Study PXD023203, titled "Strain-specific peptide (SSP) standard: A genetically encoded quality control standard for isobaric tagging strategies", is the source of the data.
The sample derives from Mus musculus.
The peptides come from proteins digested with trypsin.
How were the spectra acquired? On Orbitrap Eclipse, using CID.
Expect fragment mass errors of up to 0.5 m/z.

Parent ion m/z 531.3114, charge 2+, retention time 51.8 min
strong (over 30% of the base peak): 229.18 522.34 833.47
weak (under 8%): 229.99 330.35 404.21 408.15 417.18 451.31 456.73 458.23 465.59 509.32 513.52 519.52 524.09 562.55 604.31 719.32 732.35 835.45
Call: [+304.2071]-VAEQTPL
How sure: 0.95
Chemical formula: C41[13C]7H81N9[15N]2O15 | Precursor error: -0.6 ppm | Bonds covered: 4 of 6 | Measured neutral mass: 1060.608 Da | Peptide ends: one end was not made by the enzyme | Order not fixed by the main ion series: A2-E3, P6-L7
Peaks accounted for: 229.18 y2 | 330.35 y3 | 404.21 b1 | 522.34 prec-H2O(2+) | 604.31 b3 | 732.35 b4 | 833.47 b5